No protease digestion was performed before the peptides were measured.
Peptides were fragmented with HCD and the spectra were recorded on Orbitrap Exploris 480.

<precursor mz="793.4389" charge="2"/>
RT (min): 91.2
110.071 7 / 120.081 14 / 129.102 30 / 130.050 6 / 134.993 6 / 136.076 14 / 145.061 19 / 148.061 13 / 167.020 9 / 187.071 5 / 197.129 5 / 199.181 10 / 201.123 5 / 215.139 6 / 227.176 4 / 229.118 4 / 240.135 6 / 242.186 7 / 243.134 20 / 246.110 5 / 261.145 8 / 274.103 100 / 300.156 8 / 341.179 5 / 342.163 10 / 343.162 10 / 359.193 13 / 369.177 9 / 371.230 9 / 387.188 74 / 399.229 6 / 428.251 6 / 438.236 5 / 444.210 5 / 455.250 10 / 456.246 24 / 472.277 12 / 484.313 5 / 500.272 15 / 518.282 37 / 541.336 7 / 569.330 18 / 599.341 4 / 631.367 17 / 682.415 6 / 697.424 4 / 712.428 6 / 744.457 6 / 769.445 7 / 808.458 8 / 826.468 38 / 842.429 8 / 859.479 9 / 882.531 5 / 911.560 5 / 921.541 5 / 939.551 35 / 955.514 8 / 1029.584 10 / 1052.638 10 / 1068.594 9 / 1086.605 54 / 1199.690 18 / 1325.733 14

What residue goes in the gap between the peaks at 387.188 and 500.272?
Here the gap is 113.084, a match for leucine or isoleucine (L/I) with its residue mass of 113.084.

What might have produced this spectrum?
1. SGELIGGLDIIKELE 0.99

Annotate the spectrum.
- y1-H2O, 130.050
- b2, 145.061
- y1, 148.061
- int(GE), 187.071
- int(LI-CO), 199.181
- int(LD-CO), 201.123
- int(LI), 227.176
- int(LD), 229.118
- int(IK), 242.186
- y2-H2O, 243.134
- a3, 246.110
- y2, 261.145
- b3, 274.103
- int(GEL), 300.156
- int(GGLD), 343.162
- a4, 359.193
- b4-H2O, 369.177
- int(IKE), 371.230
- b4, 387.188
- a5, 472.277
- int(IIKE), 484.313
- b5, 500.272
- y4, 518.282
- y5, 631.367
- y6, 744.457
- b9, 842.429
- y7, 859.479
- b10, 955.514
- y9, 1029.584
- b11, 1068.594
- y10, 1086.605
- y11, 1199.690
- b13, 1325.733

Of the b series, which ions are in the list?
b2, b3, b4, b5, b9, b10, b11 and b13.

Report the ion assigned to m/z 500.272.
The ion observed at m/z 500.272 is b5. It represents the first 5 residues (SGELI), charge 1+.

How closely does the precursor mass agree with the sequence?
Against the calculated m/z of 793.4378, the error is +1.4 ppm.

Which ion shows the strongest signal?
At m/z 274.103: b3, corresponding to the first 3 residues (SGE), charge 1+.